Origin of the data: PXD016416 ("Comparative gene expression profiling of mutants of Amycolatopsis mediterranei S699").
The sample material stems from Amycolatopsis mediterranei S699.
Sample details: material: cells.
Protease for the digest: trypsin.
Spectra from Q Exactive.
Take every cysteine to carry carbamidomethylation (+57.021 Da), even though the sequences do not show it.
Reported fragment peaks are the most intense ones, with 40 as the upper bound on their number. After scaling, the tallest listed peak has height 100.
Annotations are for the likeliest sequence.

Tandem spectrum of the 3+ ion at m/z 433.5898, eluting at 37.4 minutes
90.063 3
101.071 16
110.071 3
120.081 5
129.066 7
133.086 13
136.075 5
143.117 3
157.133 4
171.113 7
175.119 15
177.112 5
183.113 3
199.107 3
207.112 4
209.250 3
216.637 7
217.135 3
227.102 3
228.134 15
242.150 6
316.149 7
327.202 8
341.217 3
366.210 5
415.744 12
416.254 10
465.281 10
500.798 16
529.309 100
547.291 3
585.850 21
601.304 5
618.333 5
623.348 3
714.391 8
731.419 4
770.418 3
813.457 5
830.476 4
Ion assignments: a2 = 101.071; b2 = 129.066; internal IG-CO = 143.117; internal IG = 171.113; y1 = 175.119; y3++ = 216.637; internal GAV = 228.134; b3 = 242.150; internal GAVV = 327.202; internal IGAV = 341.217; y6++ = 366.210; y7++ = 415.744; y8++ = 465.281; y9++ = 500.798; y10++ = 529.309; y4 = 547.291; y11++ = 585.850; y5-NH3 = 601.304; y5 = 618.333; y6-NH3 = 714.391; y6 = 731.419; y7-NH3 = 813.457; y7 = 830.476
Interpretation: GAIGAVVLADTRR - moderate / GALGAVVLADTRR - very low